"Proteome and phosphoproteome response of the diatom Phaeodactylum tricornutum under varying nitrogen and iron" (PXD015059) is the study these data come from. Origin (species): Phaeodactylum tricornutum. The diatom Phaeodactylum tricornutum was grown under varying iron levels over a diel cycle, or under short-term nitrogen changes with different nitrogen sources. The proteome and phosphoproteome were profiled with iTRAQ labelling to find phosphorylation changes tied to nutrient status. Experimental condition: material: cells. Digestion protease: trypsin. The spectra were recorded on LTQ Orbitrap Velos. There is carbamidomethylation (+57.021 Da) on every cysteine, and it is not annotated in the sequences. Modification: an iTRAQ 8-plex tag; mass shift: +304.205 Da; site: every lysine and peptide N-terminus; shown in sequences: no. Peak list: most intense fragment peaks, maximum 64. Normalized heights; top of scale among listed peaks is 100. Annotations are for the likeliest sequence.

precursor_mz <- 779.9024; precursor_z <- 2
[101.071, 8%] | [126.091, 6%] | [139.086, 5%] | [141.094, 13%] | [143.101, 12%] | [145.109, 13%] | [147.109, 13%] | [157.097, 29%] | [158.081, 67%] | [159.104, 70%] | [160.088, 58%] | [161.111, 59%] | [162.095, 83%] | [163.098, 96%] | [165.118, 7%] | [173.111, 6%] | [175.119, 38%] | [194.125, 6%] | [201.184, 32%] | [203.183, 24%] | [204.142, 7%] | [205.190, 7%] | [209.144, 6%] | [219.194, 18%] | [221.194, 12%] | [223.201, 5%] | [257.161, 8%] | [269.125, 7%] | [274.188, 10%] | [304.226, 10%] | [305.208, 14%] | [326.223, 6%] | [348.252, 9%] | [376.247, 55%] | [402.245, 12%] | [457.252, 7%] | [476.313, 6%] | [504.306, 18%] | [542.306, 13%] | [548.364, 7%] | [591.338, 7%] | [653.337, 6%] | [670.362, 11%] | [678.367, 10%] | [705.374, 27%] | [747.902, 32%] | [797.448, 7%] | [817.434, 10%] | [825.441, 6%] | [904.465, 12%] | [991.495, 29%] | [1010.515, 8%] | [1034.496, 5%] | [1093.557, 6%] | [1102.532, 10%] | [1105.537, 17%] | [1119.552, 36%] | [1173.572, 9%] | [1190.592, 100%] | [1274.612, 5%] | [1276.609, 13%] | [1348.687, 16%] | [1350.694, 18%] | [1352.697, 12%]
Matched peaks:
101.07  Imm-Q
175.12  y_1
257.16  y_2-NH3
274.19  y_2
348.25  a_1
376.25  b_1
402.25  y_3
476.31  a_2
504.31  b_2
542.31  y_5-CH4SO
591.34  b_3
670.36  y_6-CH4SO
678.37  b_4
747.90  prec-CH4SO++
797.45  a_5
817.43  y_7-CH4SO
825.44  b_5
904.47  y_8-CH4SO
991.50  y_9-CH4SO
1010.52  b_7
1093.56  b_8-CH4SO
1119.55  y_10-CH4SO
Candidate: AQSSFQGM[Oxidation]QVR
Match confidence: 90%
Chemical formula: C58[13C]7H107N20[15N]O21S; Monoisotopic mass: 1557.7876 Da; Matched intensity: 27%; Backbone bonds with an ion: 9 of 10; From protein: Uncharacterized protein (PTTT1_LOCUS6822, A0A8J9X1N1); Precursor neutral mass: 1557.790 Da